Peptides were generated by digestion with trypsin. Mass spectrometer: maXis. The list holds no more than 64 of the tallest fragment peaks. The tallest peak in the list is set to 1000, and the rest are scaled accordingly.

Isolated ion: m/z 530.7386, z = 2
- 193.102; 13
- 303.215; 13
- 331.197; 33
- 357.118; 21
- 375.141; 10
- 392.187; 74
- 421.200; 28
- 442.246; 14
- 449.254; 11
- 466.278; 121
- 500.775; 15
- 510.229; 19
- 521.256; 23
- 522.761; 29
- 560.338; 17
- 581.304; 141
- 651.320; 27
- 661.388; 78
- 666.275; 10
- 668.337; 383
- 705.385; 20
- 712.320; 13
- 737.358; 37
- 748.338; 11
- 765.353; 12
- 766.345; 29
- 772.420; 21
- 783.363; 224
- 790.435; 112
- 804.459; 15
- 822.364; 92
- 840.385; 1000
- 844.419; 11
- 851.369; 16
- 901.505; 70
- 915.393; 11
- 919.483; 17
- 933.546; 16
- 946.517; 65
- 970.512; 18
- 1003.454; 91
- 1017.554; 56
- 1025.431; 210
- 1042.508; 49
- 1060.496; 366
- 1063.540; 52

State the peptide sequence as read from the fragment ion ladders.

With m/z 530.7386 and charge 2+, the precursor has a neutral mass of 1059.463 Da.

y ladder, read from the C-terminal end, beginning with water plus a proton (19.018):
y2 303.215: +284.197 = a gap (could be K + R, in either order)
y3 466.278: +163.063 = Y
y4 581.304: +115.026 = D
y5 668.337: +87.033 = S
y6 783.363: +115.026 = possibly D
y7 840.385: +57.022 = G
y8 1003.454: +163.069 = Y
The gap from the last y ion to the whole peptide (MH+) is 57.02, which corresponds to G

Reading, N- to C-terminus: GYG[115.026]SDY[284.197] (unresolved stretches are given as masses).

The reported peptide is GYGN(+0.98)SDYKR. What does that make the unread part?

115.026 = N(+0.98) (calculated 115.027)
284.197 = KR (calculated 284.196)
Its calculated mass is 1059.462 Da, and the precursor gives 1059.463.

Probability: 99%
Identified fragments:
- 303.215: y(2)
- 392.187: y(6)++
- 449.254: y(3)-NH3
- 466.278: y(3)
- 581.304: y(4)
- 668.337: y(5)
- 765.353: y(6)-H2O
- 766.345: y(6)-NH3
- 783.363: y(6)
- 840.385: y(7)
- 1003.454: y(8)